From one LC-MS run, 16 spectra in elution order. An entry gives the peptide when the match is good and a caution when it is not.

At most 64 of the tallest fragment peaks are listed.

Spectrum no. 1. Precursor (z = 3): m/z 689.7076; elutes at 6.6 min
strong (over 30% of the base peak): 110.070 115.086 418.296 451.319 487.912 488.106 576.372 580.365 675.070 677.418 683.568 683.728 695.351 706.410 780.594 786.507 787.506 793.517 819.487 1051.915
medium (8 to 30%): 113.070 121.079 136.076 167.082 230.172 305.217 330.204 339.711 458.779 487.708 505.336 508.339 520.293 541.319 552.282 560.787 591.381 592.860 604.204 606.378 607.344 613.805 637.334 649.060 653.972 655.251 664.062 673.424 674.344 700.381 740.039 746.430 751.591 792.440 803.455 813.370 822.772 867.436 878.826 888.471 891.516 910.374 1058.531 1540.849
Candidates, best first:
1. (+304.21)-LSAPLPSSC(+57.02)GDPEK(+304.21) as its M+1 isotope (99%)
Intensity explained: 29%; Organism: Homo sapiens; Observed mass: 2066.101 Da (M+1 peak); Residues the ladder does not order: P6-G10
Peaks accounted for:
- 305.217: cleaved tag
- 330.204: y3-H2O++
- 418.296: b1+
- 451.319: y1+
- 505.336: b2+
- 576.372: b3+
- 580.365: y2+
- 604.204: int PSSC(+57.02)GD
- 673.424: b4+
- 677.418: y3+
- 786.507: b5+
- 787.506: b5+ isotope
- 792.440: y4+

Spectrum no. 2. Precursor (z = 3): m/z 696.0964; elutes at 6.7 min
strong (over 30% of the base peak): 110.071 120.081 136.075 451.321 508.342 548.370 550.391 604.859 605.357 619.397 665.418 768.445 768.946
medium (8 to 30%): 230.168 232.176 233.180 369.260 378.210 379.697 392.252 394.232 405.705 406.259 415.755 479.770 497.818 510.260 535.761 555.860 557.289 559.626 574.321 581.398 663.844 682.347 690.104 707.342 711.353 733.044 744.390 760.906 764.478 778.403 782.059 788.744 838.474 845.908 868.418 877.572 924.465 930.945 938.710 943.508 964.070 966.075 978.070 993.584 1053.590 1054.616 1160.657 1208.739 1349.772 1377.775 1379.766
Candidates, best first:
1. (+304.21)-K(+304.21)GAEVDLVDVK(+304.21) as its M+1 isotope (99%)
Intensity explained: 32%; Organism: Homo sapiens; Observed mass: 2085.267 Da (M+1 peak); Residues the ladder does not order: G2-E4, V5-D6
Peaks accounted for:
- 369.260: b1++
- 451.321: y1+
- 497.818: b4++
- 550.391: y2+
- 604.859: b6++
- 605.357: b6++ isotope
- 665.418: y3+
- 764.478: y4+
- 768.445: b9++
- 768.946: b9++ isotope
- 877.572: y5+

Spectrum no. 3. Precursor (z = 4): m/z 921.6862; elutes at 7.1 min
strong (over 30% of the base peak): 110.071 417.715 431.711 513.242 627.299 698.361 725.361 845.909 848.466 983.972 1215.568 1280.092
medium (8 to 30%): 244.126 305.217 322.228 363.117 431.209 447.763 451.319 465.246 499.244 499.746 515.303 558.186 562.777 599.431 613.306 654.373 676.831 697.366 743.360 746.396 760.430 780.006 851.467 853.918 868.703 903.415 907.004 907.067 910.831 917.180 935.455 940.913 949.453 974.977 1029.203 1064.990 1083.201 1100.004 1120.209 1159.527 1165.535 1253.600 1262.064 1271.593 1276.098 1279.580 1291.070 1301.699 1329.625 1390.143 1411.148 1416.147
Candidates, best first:
1. (+304.21)-C(+57.02)PYHYVEVMAC(+57.02)PSGC(+57.02)LNGGGQLQAPDRPSR as its M+3 isotope (90%)
Intensity explained: 39%; Organism: Homo sapiens; Observed mass: 3682.716 Da (M+3 peak); Residues the ladder does not order: P2-Y3, M9-C11, S13-D26, R27-R30
Peaks accounted for:
- 110.071: immonium H
- 363.117: int MAC(+57.02)
- 431.711: b4++
- 465.246: b1+
- 513.242: b5++
- 515.303: y4+
- 562.777: b6++
- 613.306: y5-NH3+
- 627.299: b7++
- 676.831: b8++
- 697.366: a3+
- 725.361: b3+
- 935.455: y18++
- 940.913: b13-H2O++
- 974.977: y19-H2O++
- 983.972: y19++
- 1253.600: b7+

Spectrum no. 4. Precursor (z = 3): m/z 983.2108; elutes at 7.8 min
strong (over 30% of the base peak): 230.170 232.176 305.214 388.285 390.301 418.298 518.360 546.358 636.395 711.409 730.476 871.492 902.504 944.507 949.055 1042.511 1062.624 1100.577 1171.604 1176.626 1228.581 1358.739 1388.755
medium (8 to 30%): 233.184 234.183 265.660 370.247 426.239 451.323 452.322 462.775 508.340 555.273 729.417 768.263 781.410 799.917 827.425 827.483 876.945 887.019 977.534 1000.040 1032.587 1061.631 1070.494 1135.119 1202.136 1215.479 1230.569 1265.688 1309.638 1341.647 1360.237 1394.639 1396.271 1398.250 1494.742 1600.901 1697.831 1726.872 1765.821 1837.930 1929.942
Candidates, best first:
1. (+304.21)-LQIASDEN(+0.98)YK(+304.21)DPTNLQGK(+304.21) (50%)
2. (+304.21)-LQIASDENYK(+304.21)DPTN(+0.98)LQGK(+304.21) (15%)
Observed mass: 2946.611 Da
Peaks accounted for (first sequence):
- 305.214: cleaved tag
- 390.301: a1+
- 418.298: b1+
- 451.323: y1+
- 508.340: y2+
- 518.360: a2+
- 546.358: b2+
- 636.395: y3+
- 730.476: b4+
- 977.534: prec-NH3+++
- 1000.040: y12-NH3++
- 1061.631: y7+
- 1100.577: y14-H2O++
- 1176.626: b8+
- 1265.688: y17++

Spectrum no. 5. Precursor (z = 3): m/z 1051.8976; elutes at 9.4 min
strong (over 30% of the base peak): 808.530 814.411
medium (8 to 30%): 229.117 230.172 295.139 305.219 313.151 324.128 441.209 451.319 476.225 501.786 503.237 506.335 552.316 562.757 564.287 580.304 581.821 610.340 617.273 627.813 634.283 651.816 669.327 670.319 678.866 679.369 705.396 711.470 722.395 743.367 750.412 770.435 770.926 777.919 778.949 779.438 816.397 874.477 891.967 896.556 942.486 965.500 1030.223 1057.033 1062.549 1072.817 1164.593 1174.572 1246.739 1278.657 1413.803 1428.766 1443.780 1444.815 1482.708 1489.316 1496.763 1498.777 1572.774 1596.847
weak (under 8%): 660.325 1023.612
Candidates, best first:
1. (+304.21)-M(+15.99)QYAPNTQVEILPQGHESPIFK(+304.21) as its M+2 isotope (90%)
Intensity explained: 42%; Organism: Homo sapiens; Observed mass: 3152.671 Da (M+2 peak); Residues the ladder does not order: M1-Q2, P5-E10, P13-S18, I20-F21
Peaks accounted for:
- 295.139: int PNT-H2O
- 313.151: int PNT
- 324.128: int GHE
- 441.209: int PNTQ
- 451.319: y1+
- 552.316: a2+
- 580.304: b2+
- 679.369: b3-CH4SO+
- 711.470: y3+
- 722.395: y10++
- 743.367: b3+
- 750.412: b4-CH4SO+
- 770.435: y11-NH3++
- 778.949: y11++
- 808.530: y4+
- 814.411: b4+
- 1062.549: b7-CH4SO+
- 1443.780: y10+
- 1482.708: b10+

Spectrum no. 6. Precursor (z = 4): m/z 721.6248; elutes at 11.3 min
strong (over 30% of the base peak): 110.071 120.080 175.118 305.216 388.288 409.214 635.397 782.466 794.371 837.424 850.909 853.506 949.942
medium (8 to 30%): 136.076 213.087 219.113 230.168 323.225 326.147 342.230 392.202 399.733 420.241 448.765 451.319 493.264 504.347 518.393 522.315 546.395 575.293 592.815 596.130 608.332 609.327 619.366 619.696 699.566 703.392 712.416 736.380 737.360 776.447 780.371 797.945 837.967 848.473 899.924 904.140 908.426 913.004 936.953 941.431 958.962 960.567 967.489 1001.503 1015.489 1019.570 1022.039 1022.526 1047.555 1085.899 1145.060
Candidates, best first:
1. (+304.21)-DTSQTPLHC(+57.02)ENLDTLAFILPHR as its M+1 isotope (99%)
Intensity explained: 50%; Organism: Homo sapiens; Observed mass: 2882.470 Da (M+1 peak); Residues the ladder does not order: T2-Q4, P6-L7, C9-E10, L19-H21
Peaks accounted for:
- 110.071: immonium H
- 120.080: immonium F
- 175.118: y1+
- 219.113: int AF
- 305.216: cleaved tag
- 392.202: y3-NH3+
- 420.241: b1+
- 522.315: y4+
- 592.815: b8++
- 635.397: y5+
- 736.380: b4+
- 737.360: b10++
- 782.466: y6+
- 794.371: b11++
- 837.424: b5+
- 850.909: b12++
- 853.506: y7+
- 899.924: b13-NH3++
- 908.426: b13++
- 949.942: b14-H2O++
- 958.962: b14++
- 1015.489: b15++
- 1019.570: a7+
- 1047.555: b7+

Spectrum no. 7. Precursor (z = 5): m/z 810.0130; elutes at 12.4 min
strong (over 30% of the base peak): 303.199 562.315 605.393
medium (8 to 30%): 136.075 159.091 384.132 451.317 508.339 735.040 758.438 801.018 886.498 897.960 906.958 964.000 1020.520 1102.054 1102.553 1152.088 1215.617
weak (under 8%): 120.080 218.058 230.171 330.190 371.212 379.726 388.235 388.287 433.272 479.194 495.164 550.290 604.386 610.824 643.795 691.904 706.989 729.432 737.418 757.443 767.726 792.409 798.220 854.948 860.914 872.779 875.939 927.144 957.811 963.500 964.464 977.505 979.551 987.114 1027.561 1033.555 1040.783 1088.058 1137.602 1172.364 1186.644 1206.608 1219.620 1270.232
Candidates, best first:
1. (+304.21)-QEPVQFGEIGGHTQINYVQWYEC(+57.02)GTTIPGK(+304.21) as its M+1 isotope (99%)
Intensity explained: 66%; Organism: Homo sapiens; Observed mass: 4045.029 Da (M+1 peak); Residues the ladder does not order: P3-V4, G7-E8, I9-H12, T13-Q14, V18-Q19, W20-I27
Peaks accounted for:
- 120.080: immonium F
- 136.075: immonium Y
- 159.091: immonium W
- 218.058: int C(+57.02)G
- 303.199: y3++
- 433.272: b1+
- 451.317: y1+
- 479.194: int WYE
- 508.339: y2+
- 562.315: b2+
- 605.393: y3+
- 758.438: b4+
- 792.409: b12++
- 886.498: b5+
- 897.960: b14-H2O++
- 906.958: b14++
- 963.500: b15++
- 964.000: b15++ isotope
- 1020.520: b16++
- 1033.555: b6+
- 1102.054: b17++
- 1102.553: b17++ isotope
- 1206.608: b19-H2O++
- 1215.617: b19++
- 1219.620: b8+

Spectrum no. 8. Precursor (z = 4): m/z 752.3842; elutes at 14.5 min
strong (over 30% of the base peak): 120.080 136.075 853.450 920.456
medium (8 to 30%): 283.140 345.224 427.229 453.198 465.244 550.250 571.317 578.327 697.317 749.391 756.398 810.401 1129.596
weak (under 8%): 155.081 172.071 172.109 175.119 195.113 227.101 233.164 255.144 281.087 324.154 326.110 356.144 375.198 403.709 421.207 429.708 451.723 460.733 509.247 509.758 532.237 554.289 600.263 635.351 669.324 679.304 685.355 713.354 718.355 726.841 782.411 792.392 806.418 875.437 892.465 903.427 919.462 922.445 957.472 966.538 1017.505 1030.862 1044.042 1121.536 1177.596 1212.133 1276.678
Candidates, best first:
1. (+304.21)-C(+57.02)LGNGNPPPEEFLFYLPGQPEGIR as its M+1 isotope (99%)
Intensity explained: 80%; Organism: Homo sapiens; Observed mass: 3005.508 Da (M+1 peak); Residues the ladder does not order: P8-L13, G18-Q19, P20-E21, G22-I23
Peaks accounted for:
- 120.080: immonium F
- 136.075: immonium Y
- 155.081: int PG
- 172.071: int GN
- 175.119: y1+
- 195.113: int PP
- 227.101: int PE
- 283.140: int PGQ
- 324.154: int PPE
- 345.224: y3+
- 356.144: int PEE
- 421.207: int PPPE
- 427.229: y8++
- 453.198: int PPEE
- 465.244: b1+
- 550.250: int PPPEE
- 554.289: y5-NH3+
- 571.317: y5+
- 578.327: b2+
- 600.263: int PPEEF
- 635.351: b3+
- 697.317: int PPPEEF
- 713.354: int PPEEFL
- 749.391: b4+
- 756.398: y7+
- 806.418: b5+
- 853.450: y8+
- 892.465: a6+
- 903.427: b6-NH3+
- 920.456: b6+
- 966.538: y9+
- 1017.505: b7+
- 1129.596: y10+
- 1276.678: y11+

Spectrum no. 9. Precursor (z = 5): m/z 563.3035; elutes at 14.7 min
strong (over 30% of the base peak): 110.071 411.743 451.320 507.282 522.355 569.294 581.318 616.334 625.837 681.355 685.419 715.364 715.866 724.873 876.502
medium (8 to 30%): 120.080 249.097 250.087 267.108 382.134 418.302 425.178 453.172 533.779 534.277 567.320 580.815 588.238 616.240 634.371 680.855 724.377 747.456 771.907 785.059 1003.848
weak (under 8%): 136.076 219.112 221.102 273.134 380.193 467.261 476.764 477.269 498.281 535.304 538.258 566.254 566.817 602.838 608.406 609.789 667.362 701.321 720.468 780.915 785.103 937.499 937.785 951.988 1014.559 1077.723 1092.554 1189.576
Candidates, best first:
1. (+304.21)-ITDLEHFAESLIADEHYAK(+304.21) as its M+2 isotope (99%)
Intensity explained: 84%; Organism: Homo sapiens; Observed mass: 2811.481 Da (M+2 peak); Residues the ladder does not order: T2-D3, D14-E15
Peaks accounted for:
- 110.071: immonium H
- 120.080: immonium F
- 136.076: immonium Y
- 219.112: int FA
- 249.097: int EH-H2O
- 267.108: int EH
- 380.193: int LEH
- 382.134: int DEH
- 411.743: y4++
- 418.302: b1+
- 451.320: y1+
- 453.172: int ADEH
- 467.261: y5-H2O++
- 498.281: b6-H2O++
- 507.282: b6++
- 522.355: y2+
- 533.779: y6++
- 534.277: y6++ isotope
- 569.294: y7++
- 580.815: b7++
- 581.318: b7++ isotope
- 616.334: b8++
- 625.837: y8++
- 634.371: b3+
- 680.855: b9++
- 681.355: b9++ isotope
- 685.419: y3+
- 715.364: b10-H2O++
- 715.866: b10-H2O++ isotope
- 724.377: b10++
- 724.873: b10++ isotope
- 747.456: b4+
- 771.907: b11-H2O++
- 780.915: b11++
- 876.502: b5+
- 937.499: prec+++

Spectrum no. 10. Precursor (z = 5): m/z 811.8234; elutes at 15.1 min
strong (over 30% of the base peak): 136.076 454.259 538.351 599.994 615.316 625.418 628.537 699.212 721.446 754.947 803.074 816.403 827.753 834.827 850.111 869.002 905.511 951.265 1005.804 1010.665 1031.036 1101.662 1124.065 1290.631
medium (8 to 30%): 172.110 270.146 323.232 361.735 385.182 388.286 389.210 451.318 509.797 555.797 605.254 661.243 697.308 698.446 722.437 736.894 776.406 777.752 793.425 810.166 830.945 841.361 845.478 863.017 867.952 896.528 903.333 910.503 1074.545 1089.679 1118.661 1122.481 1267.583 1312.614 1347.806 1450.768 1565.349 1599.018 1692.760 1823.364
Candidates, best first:
1. (+304.21)-QMLDILVYEEQQQAAAGEAGPC(+57.02)LEYLLQHK(+304.21) as its M+1 isotope (35%)
2. (+304.21)-EAAIC(+57.02)RC(+57.02)SQPLSGFSARC(+57.02)LEDEHLLQAISK(+304.21) (15%)
Observed mass: 4054.081 Da (M+1 peak)
Peaks accounted for (first sequence):
- 136.076: immonium Y
- 451.318: y1+
- 905.511: b5+
- 1031.036: y16++
- 1347.806: y8+

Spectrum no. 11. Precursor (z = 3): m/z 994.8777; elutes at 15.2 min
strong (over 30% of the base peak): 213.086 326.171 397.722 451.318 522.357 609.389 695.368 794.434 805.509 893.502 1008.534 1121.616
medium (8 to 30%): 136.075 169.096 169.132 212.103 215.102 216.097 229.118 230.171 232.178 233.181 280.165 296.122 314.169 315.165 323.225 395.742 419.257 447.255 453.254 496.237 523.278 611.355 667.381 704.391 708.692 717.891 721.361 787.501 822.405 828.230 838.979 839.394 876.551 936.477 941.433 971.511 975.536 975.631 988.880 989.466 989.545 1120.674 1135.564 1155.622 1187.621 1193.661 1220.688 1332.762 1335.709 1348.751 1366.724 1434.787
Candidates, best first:
1. (+304.21)-NFEVVDLVDVNTPDLMAPVSAK(+304.21) as its M+1 isotope (99%)
Intensity explained: 63%; Organism: Homo sapiens; Observed mass: 2981.611 Da (M+1 peak); Residues the ladder does not order: F2-E3, N11-T12, P13-D14, L15-M16, P18-V19
Peaks accounted for:
- 169.096: int AP
- 213.086: int PD
- 215.102: int VD
- 216.097: int NT
- 229.118: int EV
- 314.169: int VVD
- 315.165: int VNT
- 326.171: int PDL
- 419.257: b1+
- 451.318: y1+
- 522.357: y2+
- 609.389: y3+
- 667.381: a3+
- 695.368: b3+
- 787.501: y5-H2O+
- 794.434: b4+
- 805.509: y5+
- 876.551: y6+
- 893.502: b5+
- 988.880: prec-NH3+++
- 1008.534: b6+
- 1120.674: y8+
- 1121.616: b7+
- 1220.688: b8+
- 1332.762: y10+
- 1335.709: b9+
- 1434.787: b10+

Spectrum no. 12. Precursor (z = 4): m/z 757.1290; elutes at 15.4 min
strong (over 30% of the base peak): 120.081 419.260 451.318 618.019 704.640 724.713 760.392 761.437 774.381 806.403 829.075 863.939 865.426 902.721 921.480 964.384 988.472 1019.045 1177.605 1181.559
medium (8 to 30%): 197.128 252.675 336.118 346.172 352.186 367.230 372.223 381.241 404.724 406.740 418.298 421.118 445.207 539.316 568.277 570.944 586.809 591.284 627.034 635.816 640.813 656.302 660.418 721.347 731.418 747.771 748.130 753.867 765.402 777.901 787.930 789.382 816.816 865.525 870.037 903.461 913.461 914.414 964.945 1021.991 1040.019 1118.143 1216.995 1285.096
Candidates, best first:
1. (+304.21)-NLQTC(+57.02)MEVLEALYDGSLGDC(+57.02)K(+304.21) as its M+1 isotope (85%)
Intensity explained: 19%; Organism: Homo sapiens; Observed mass: 3024.487 Da (M+1 peak); Residues the ladder does not order: L2-T4, M6-E7, V8-C20
Peaks accounted for:
- 419.260: b1+
- 451.318: y1+
- 761.437: b4+
- 765.402: y4-H2O+
- 863.939: y13-H2O++
- 903.461: b5-H2O+
- 913.461: y14-H2O++
- 921.480: b5+
- 1181.559: b7+

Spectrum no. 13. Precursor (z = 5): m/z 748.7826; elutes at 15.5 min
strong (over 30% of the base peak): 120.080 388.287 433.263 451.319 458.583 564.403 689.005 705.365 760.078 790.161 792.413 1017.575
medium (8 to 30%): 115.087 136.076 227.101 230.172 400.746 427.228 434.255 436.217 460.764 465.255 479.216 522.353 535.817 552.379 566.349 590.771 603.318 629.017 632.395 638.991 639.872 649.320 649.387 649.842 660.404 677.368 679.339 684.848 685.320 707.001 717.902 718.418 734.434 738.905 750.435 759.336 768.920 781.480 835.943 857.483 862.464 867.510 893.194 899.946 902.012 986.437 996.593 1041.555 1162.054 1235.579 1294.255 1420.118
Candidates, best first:
1. (+304.21)-EMNLIATDPEHVYQFDDFFTLQDTLK(+304.21) as its M+1 isotope (90%)
Intensity explained: 18%; Organism: Homo sapiens; Observed mass: 3738.877 Da (M+1 peak); Residues the ladder does not order: M2-N3, L4-D17, F19-T24
Peaks accounted for:
- 120.080: immonium F
- 136.076: immonium Y
- 434.255: b1+
- 451.319: y1+
- 564.403: y2+
- 679.339: b3+
- 1162.054: b17++
- 1235.579: b18++

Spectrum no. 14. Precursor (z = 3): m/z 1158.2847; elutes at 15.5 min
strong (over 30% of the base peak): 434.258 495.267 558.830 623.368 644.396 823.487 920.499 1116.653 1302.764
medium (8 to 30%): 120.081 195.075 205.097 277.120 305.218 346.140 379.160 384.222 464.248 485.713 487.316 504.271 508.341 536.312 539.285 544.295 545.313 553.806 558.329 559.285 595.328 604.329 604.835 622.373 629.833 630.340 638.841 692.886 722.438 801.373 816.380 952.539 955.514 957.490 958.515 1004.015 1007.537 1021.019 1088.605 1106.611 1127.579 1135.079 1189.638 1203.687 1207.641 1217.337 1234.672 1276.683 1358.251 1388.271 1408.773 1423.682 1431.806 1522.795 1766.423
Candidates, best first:
1. (+304.21)-EPLFESVTSLDSFGNLEVSPPVTVN(+0.98)GK(+304.21) as its M+1 isotope (90%)
Intensity explained: 52%; Organism: Homo sapiens; Observed mass: 3471.832 Da (M+1 peak); Residues the ladder does not order: P2-L3, F4-E5, S9-D11, S12-L16, P20-V22, G26-K27
Peaks accounted for:
- 120.081: immonium F
- 205.097: int FG
- 277.120: int FE
- 434.258: b1+
- 508.341: y2+
- 558.830: y8++
- 623.368: y3+
- 644.396: b3+
- 722.438: y4+
- 823.487: y5+
- 920.499: b5+
- 1007.537: b6+
- 1088.605: b7-H2O+
- 1106.611: b7+
- 1116.653: y8+
- 1189.638: b8-H2O+
- 1203.687: y9+
- 1207.641: b8+
- 1276.683: y22++
- 1302.764: y10+
- 1431.806: y11+
- 1522.795: b11+

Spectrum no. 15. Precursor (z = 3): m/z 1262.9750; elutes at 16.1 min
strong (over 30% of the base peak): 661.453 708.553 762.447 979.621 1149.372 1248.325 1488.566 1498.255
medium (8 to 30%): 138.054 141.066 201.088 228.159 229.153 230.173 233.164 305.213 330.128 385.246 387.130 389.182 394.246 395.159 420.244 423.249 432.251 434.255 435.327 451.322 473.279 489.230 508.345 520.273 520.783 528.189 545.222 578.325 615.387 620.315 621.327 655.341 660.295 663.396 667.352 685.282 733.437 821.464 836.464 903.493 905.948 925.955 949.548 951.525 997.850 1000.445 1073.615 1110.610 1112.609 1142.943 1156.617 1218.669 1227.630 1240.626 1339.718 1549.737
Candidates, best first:
1. (+304.21)-NPVNYFAEVEQIAFDPSNMPPGIEASPDK(+304.21) as its M+2 isotope (30%)
2. (+304.21)-EAPWC(+57.02)FTLDENFK(+304.21)SDLC(+57.02)DIPAC(+57.02)GK(+304.21) as its M+1 isotope (15%)
Observed mass: 3785.903 Da (M+2 peak)
Peaks accounted for (first sequence):
- 451.322: y1+
- 615.387: b3+
- 663.396: y3+
- 821.464: y5+
- 1110.610: b7+

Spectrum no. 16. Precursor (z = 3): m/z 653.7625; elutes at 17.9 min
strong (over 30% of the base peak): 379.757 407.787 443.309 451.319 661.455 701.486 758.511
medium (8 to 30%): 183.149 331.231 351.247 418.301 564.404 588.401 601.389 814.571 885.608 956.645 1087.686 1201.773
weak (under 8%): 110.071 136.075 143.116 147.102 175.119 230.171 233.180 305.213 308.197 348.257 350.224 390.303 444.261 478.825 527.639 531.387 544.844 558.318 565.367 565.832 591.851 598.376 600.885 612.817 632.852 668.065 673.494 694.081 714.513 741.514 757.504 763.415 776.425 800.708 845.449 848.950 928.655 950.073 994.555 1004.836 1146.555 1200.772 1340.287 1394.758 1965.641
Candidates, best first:
1. (+304.21)-ILGLLAAMLPPLK(+304.21) as its M+1 isotope (99%)
Intensity explained: 66%; Organism: Homo sapiens; Observed mass: 1958.266 Da (M+1 peak); Residues the ladder does not order: none
Peaks accounted for:
- 305.213: cleaved tag
- 308.197: int LPP
- 331.231: y3++
- 379.757: y4++
- 390.303: a1+
- 418.301: b1+
- 451.319: y1+
- 531.387: b2+
- 564.404: y2+
- 588.401: b3+
- 661.455: y3+
- 673.494: a4+
- 701.486: b4+
- 758.511: y4+
- 814.571: b5+
- 885.608: b6+
- 928.655: a7+
- 956.645: b7+
- 1087.686: b8+
- 1200.772: b9+
- 1201.773: b9+ isotope

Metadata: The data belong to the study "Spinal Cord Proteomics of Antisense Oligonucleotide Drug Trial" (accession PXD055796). Organism: Homo sapiens. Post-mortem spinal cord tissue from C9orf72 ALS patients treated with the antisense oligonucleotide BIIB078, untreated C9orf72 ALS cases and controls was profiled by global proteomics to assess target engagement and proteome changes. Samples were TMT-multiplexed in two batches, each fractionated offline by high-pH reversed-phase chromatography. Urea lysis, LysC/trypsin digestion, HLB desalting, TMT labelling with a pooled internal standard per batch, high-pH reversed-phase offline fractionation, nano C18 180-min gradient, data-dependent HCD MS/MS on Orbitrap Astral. Recorded for this sample: run type: fraction series; material: spinal cord tissue; extract: high-pH reversed-phase peptide fraction; fraction: 87. The digesting enzyme was trypsin. Instrument: Orbitrap Astral, HCD.